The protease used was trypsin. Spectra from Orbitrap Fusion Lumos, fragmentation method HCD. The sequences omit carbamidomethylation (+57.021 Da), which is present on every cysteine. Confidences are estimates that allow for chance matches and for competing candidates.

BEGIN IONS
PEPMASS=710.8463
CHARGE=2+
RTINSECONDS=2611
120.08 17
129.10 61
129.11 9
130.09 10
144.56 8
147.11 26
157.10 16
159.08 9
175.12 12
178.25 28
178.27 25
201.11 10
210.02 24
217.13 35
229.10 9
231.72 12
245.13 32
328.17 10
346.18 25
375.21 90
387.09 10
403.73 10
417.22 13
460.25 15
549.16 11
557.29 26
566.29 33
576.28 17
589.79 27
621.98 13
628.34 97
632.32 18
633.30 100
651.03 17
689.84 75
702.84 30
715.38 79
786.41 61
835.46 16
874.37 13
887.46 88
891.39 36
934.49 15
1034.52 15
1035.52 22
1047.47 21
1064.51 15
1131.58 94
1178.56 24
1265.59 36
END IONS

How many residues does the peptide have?
Residues: 14.

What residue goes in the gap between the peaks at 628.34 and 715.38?
Gap: 87.04 | Match: serine (S) | Residue mass: 87.03

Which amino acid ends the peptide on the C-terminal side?
Arginine (R)

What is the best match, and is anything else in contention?
SAMPFTASPAPSTR (prob. 99%)

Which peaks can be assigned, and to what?
mz,ion
120.08,F immonium
159.08,b2
175.12,y1
346.18,y3-NH3
417.22,internal PFTA
460.25,y4
557.29,y11-H2O²⁺
566.29,y11²⁺
628.34,y6
715.38,y7
786.41,y8
887.46,y9
1131.58,y11

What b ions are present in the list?
b2.

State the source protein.
PDZ and LIM domain protein 1 (Pdlim1, O70400), residues 123 to 136.

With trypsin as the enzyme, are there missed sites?
It has none.

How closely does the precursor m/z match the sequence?
-2.5 ppm, based on a calculated m/z of 710.8481.